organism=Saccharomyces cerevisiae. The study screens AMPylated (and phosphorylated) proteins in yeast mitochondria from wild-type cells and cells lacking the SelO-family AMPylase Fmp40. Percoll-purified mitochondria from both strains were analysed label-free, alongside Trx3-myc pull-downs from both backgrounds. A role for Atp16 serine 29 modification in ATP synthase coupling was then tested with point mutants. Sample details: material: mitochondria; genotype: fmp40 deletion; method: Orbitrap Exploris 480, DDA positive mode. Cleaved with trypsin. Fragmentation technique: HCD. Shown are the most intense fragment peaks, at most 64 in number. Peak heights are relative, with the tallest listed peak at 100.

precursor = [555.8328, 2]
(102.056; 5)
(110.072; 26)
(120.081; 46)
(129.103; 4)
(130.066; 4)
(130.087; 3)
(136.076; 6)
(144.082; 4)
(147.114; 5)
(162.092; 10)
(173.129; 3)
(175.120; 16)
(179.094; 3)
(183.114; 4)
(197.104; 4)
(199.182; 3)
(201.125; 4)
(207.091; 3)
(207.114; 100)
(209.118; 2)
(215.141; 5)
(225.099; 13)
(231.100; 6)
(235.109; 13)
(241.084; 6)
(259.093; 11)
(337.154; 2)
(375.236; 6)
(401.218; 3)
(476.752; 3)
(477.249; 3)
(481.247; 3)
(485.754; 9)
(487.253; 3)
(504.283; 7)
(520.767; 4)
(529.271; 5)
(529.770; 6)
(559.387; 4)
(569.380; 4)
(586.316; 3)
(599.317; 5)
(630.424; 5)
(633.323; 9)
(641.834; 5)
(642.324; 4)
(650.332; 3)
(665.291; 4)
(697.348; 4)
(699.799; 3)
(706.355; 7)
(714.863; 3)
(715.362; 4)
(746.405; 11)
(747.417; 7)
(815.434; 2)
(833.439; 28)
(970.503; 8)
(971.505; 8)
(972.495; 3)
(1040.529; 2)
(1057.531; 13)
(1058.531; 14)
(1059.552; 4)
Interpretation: [-17.0265]-QVGNVATVLVK
Probability correct: 90%
Mods: cyclisation to pyroglutamate on the N-terminus
Calculated mass: 1109.6445 Da
Error: +5.9 ppm
Backbone bonds with an ion: 3 of 10
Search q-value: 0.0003
Measured neutral mass: 1109.651 Da
Residues the ladder does not order: Q1-V5, T7-V10
Peaks accounted for: 147.114 [y1], 559.387 [y5], 630.424 [y6], 481.247 [b5], 129.103 [y1-H2O], 130.087 [y1-NH3], 183.114 [a2]
Likely interfering peptide: SFEEISHSLEESLR (3+, m/z 554.94): 175.120 [y1], 235.109 [b2], 375.236 [y3], 633.323 [y5], 746.405 [y6], 833.439 [y7], 1057.531 [y9]